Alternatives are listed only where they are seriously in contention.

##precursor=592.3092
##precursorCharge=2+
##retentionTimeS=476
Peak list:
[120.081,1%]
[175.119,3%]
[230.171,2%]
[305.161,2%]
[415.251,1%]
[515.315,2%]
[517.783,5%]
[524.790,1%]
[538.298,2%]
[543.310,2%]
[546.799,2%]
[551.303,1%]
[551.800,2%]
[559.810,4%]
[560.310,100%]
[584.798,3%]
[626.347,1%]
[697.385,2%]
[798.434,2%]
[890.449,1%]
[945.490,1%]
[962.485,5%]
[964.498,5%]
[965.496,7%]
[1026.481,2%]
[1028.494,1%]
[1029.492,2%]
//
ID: (+229.16)-GQQM(+15.99)ATFR
Confidence: 0.90
Modifications: a TMT 6/10/11-plex tag on the N-terminus and oxidation on M4 | Explained intensity: 73% | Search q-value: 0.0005 | Source protein: Pherophorin domain-containing protein (CHLRE_01g047265v5, A0A2K3E7T6) | Precursor neutral mass: 1182.604 Da | Order not fixed by the main ion series: G1-Q2, M4-F7
Marked peaks: imm(F) = 120.081 | y1 = 175.119 | whole tag = 230.171 | y2-NH3 = 305.161 | b2 = 415.251 | a3 = 515.315 | b3 = 543.310 | parent-CH4SO++ = 560.310 | b4-CH4SO = 626.347 | b5-CH4SO = 697.385 | b6-CH4SO = 798.434

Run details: Sample from Chlamydomonas reinhardtii. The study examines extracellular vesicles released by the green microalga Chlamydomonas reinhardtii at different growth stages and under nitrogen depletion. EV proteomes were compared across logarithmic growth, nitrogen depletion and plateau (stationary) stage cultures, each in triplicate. The proteins were cleaved with trypsin. Spectra from Orbitrap Fusion, fragmentation method HCD.